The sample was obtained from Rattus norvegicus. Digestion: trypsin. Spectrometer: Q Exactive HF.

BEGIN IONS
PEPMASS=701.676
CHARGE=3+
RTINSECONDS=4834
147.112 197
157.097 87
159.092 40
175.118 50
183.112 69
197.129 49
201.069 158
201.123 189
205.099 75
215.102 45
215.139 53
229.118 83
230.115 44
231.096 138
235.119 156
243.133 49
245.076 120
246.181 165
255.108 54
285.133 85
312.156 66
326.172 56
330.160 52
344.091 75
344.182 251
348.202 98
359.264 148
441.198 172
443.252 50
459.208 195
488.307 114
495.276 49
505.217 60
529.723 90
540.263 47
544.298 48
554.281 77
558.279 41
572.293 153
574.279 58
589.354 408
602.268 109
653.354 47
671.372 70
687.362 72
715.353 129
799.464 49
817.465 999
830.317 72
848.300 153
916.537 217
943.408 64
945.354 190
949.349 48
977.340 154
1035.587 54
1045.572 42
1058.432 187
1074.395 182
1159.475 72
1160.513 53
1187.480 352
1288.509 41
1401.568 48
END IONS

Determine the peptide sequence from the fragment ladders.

Precursor m/z 701.676, charge 3+, neutral mass 2102.006 Da.

y ions read from the C-terminal end; the starting point is water plus a proton (19.018):
y1 147.112: +128.094 = K
y2 246.181: +99.069 = V
y3 359.264: +113.083 = L/I
y4 488.307: +129.043 = E
y5 589.354: +101.047 = T
y7 817.465: +228.111 = a gap consistent with D + L/I, or E + V, or M + P
y8 916.537: +99.072 = V
y9 1045.572: +129.035 = E
End of the y ladder to MH+: 1057.44 = an open gap

b series, reading in from the N-terminus, initial value a proton (1.007):
b 348.202: +347.195 = an open gap
b 715.353: +367.151 = an open gap
b 943.408: +228.055 = C(+125.05)
b 1058.432: +115.024 = D
b 1187.480: +129.048 = E
b 1401.568: +214.088 = a gap consistent with D + V

The complement of y 817.465 lies 115.01 from b 1401.568: D
The complement of y 589.354 lies 113.10 from b 1401.568: L/I

These steps get as far as [gap 347.195][gap 367.151]C(nem)DEVDLTELVK, leaving the gaps open. L stands for leucine or isoleucine, which have the same mass.

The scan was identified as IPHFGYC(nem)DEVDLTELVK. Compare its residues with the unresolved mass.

Gap 347.195 -> IPH (347.196)
Gap 367.151 -> FGY (367.153)
Whole peptide: calculated 2102.003 Da, measured 2102.006.

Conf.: firm, 99%
Annotation:
y1: 147.11
int(LT-H2O): 197.13
int(EV-CO): 201.12
int(VD): 215.10
int(LT): 215.14
int(EV): 229.12
int(TE): 231.10
int(PH): 235.12
int(EL): 243.13
int(DE): 245.08
y2: 246.18
int(HF): 285.13
int(LTE-H2O): 326.17
int(C(nem)D): 344.09
int(LTE): 344.18
b3: 348.20
y3: 359.26
int(TELV): 443.25
int(DLTE): 459.21
y4: 488.31
int(HFGY): 505.22
b8^2: 529.72
y10-NH3^2: 572.29
y5: 589.35
int(PHFGY): 602.27
a6: 687.36
b6: 715.35
y7: 817.47
y8: 916.54
b7: 943.41
y9: 1045.57
b8: 1058.43
b9: 1187.48
b11: 1401.57